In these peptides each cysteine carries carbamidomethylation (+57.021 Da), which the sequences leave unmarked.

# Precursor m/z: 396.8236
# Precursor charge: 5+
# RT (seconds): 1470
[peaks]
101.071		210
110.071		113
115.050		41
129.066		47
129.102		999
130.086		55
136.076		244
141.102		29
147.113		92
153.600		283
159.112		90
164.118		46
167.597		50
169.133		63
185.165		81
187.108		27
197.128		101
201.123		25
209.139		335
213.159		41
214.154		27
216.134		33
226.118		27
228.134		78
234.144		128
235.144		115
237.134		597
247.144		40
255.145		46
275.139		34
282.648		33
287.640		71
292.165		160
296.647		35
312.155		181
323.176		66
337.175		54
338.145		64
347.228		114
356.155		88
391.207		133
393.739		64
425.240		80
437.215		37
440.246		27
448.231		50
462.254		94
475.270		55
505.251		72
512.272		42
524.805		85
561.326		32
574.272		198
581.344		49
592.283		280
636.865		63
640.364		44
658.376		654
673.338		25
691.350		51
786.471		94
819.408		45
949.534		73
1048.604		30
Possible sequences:
  HVPGGGSVQIVYKPVDLSK (firm, 99%)
Elemental formula: C90H146N24O26
Monoisotopic mass: 1979.0840 Da
Share of listed intensity explained: 88%
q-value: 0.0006
Protein match: Microtubule-associated protein tau (MAPT, P10636)
Location: 616-634
Neutral mass: 1979.082 Da
Residues whose order the peaks leave open: H1-V2
Assigned peaks: imm. Q at 101.071, imm. H at 110.071, internal GG at 115.050, y1-H2O at 129.102, y1-NH3 at 130.086, imm. Y at 136.076, y1 at 147.113, internal SV-CO at 159.112, b3(2+) at 167.597, internal VP-CO at 169.133, internal IV-CO at 185.165, internal SV at 187.108, internal VP at 197.128, internal LS at 201.123, a2 at 209.139, internal IV at 213.159, y2-H2O at 216.134, internal VQ at 228.134, y2 at 234.144, b2 at 237.134, b7-H2O(2+) at 287.640, internal YK at 292.165, b7(2+) at 296.647, internal PVD at 312.155, b8-H2O(2+) at 337.175, y3 at 347.228, internal PGGGS at 356.155, b4 at 391.207, y7(2+) at 393.739, internal PVDL at 425.240, internal KPVD at 440.246, b5 at 448.231, y4 at 462.254, y8(2+) at 475.270, b6 at 505.251, internal PVDLS at 512.272, y9(2+) at 524.805, y5 at 561.326, b7-H2O at 574.272, y10(2+) at 581.344, b7 at 592.283, y11-NH3(2+) at 636.865, y6-H2O at 640.364, y6 at 658.376, b8-H2O at 673.338, b8 at 691.350, y7 at 786.471, b9 at 819.408, y8 at 949.534, y9 at 1048.604

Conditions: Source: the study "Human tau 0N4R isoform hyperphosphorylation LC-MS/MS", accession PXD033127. Biological source: Homo sapiens. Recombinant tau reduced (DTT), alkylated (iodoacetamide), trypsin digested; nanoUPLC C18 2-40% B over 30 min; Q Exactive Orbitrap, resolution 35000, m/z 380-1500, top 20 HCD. The sample: material: recombinant tau 0N4R protein; genotype: wild type tau; treatment: PKA then GSK-3beta phosphorylation. The peptides result from digestion with trypsin. Instrument for these spectra: Q Exactive.